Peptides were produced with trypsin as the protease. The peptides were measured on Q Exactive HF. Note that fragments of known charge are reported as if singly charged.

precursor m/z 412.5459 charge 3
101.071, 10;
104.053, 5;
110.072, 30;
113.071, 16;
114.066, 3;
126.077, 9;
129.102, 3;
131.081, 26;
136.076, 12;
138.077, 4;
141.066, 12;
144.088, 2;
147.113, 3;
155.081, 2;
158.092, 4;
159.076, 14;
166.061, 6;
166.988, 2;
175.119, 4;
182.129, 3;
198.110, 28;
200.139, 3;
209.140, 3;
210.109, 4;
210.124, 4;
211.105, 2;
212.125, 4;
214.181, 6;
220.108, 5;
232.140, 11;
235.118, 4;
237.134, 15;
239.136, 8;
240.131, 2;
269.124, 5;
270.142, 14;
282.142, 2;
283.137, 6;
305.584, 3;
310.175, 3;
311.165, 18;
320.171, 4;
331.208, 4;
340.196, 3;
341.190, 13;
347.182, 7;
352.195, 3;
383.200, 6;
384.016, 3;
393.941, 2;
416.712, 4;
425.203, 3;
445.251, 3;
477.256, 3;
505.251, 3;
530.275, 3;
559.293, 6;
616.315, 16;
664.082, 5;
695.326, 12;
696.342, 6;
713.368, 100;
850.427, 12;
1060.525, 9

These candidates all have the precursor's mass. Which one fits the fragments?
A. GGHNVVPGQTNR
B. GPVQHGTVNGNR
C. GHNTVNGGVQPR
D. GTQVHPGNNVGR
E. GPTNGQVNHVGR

D (GTQVHPGNNVGR).

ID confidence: very strong, 99%
Peak identities:
175.119  y1
232.140  y2
331.208  y3
445.251  y4
559.293  y5
616.315  y6
713.368  y7
850.427  y8
159.076  b2
158.092  y1-NH3
696.342  y7-NH3
1060.525  y10-NH3
141.066  b2-H2O
269.124  b3-H2O
505.251  b5-H2O
131.081  a2
155.081  PG internal
209.140  VH-CO internal
235.118  HP internal
237.134  VH internal
101.071  Imm-Q
110.072  Imm-H